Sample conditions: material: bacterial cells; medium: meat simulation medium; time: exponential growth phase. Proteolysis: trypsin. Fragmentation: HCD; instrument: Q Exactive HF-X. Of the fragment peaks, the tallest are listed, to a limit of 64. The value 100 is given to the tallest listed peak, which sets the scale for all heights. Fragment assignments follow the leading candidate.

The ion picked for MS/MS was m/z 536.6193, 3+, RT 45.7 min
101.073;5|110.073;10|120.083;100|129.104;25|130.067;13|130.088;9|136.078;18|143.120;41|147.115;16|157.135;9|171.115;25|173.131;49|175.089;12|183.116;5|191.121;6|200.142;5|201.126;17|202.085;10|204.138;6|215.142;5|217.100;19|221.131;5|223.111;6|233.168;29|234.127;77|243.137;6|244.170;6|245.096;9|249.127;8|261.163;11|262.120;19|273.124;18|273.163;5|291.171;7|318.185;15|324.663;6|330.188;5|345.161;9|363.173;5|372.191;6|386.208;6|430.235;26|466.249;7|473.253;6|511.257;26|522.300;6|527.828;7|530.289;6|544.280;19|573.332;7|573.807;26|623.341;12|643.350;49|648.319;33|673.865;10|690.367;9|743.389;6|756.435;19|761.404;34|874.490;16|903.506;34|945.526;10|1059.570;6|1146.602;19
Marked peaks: 110.073 -> imm H; 120.083 -> imm F; 129.104 -> y1-H2O; 130.088 -> y1-NH3; 136.078 -> imm Y; 147.115 -> y1; 173.131 -> internal-TV-CO; 183.116 -> internal-TV-H2O; 201.126 -> internal-TV; 202.085 -> internal-SN; 221.131 -> internal-FT-CO; 234.127 -> a2; 245.096 -> b2-NH3; 249.127 -> internal-FT; 262.120 -> b2; 273.124 -> internal-SNA; 291.171 -> y3; 324.663 -> y6^2; 345.161 -> b3-H2O; 363.173 -> b3; 372.191 -> internal-VSNA; 386.208 -> internal-SNAI; 511.257 -> y5; 530.289 -> y10^2; 573.807 -> y11^2; 623.341 -> y12^2; 648.319 -> y6; 673.865 -> y13^2; 743.389 -> y7-H2O; 761.404 -> y7; 874.490 -> y8; 945.526 -> y9; 1059.570 -> y10; 1146.602 -> y11
Putative peptide: NFTVSNAIIHGYGSK (prob. 99%)
Modified residues: none
Bonds covered: 11 of 14
Observed mass: 1606.836 Da
Residues the ladder does not order: N1-F2, G11-Y12, G13-S14